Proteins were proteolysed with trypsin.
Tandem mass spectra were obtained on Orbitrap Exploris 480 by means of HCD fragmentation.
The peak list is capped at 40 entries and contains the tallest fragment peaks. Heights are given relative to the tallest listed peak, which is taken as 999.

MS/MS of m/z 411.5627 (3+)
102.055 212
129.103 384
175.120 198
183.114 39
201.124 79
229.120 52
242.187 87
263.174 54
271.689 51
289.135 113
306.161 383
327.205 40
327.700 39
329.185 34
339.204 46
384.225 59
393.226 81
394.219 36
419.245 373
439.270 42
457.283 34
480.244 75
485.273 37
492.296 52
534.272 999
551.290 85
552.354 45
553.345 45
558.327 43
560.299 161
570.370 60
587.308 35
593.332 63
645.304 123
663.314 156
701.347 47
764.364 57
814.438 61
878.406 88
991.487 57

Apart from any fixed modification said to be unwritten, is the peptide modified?
The answer is no.

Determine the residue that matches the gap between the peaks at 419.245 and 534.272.
For a gap of 115.027, the match is aspartate (D), with residue mass 115.027.

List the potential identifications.
* IKLNTEDIMR - confident

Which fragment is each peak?
y1 at 175.120; y2 at 306.161; y3 at 419.245; y4 at 534.272; y5 at 663.314; y6 at 764.364; y7 at 878.406; y8 at 991.487; y9^2+ at 560.299; b2 at 242.187; b7 at 814.438; y2-NH3 at 289.135; y5-H2O at 645.304; y9-H2O^2+ at 551.290; b5-H2O at 552.354; DI-CO internal at 201.124; DI internal at 229.120; LNT internal at 329.185; E immonium at 102.055

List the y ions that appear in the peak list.
y1, y2, y3, y4, y5, y6, y7, y8 and y9.

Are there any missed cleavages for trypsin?
Missed cleavage count: 1; located after K2.

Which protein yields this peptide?
Probable transcription termination protein NusA (nusA, Q6LXI5, Methanococcus maripaludis), residues 3 to 12.